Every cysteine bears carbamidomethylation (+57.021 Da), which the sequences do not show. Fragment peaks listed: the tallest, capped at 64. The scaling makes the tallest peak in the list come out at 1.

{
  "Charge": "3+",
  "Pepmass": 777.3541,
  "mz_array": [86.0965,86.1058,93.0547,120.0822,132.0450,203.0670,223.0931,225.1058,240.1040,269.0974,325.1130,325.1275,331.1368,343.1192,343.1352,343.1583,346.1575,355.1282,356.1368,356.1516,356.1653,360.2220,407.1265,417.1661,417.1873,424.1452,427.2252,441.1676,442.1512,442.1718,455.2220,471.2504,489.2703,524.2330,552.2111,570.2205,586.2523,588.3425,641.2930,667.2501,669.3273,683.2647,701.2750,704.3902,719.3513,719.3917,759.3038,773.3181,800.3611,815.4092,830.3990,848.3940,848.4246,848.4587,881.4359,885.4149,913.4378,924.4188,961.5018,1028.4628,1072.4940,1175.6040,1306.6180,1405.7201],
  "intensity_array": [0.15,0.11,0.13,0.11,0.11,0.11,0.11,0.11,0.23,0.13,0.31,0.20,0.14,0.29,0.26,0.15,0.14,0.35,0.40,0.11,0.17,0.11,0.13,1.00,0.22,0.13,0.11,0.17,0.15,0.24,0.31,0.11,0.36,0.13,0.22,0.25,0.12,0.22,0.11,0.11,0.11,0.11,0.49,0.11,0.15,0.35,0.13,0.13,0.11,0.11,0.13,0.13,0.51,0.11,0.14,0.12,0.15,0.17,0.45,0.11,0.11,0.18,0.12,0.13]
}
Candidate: [-17.0265]-QQDSQPEEVMDVLEMVENVK, very high, 99%
Modified residues: cyclisation to pyroglutamate on the N-terminus
Error: -2.1 ppm
Intensity explained: 29%
Bonds covered: 11 of 19
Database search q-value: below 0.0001
Species: Homo sapiens
Stretches of unproven order: Q1-Q2, S4-Q5, P6-E8, V9-M10, D11-V12, N18-K20
Fragment annotation: 848.42 y7, 961.50 y8, 489.27 y4, 355.13 b3, 719.39 y6, 570.22 b5, 240.10 b2, 588.34 y5, 552.21 b5-H2O, 1175.60 y10, 86.10 imm L/I, 1405.72 y12, 424.15 b4-H2O, 360.22 y3

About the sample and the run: The sample is from Homo sapiens. Tryptic peptides from 4 µg cell lysate, injected onto 2 m monolithic silica C18 capillary column (100 µm i.d.), 8 h gradient at 500 nL/min, TripleTOF 5600. Conditions of this sample: material: induced pluripotent stem cells; strain: 32R1-P32. Proteins were cut into peptides with trypsin. Measurements were performed with TripleTOF 5600 as the instrument.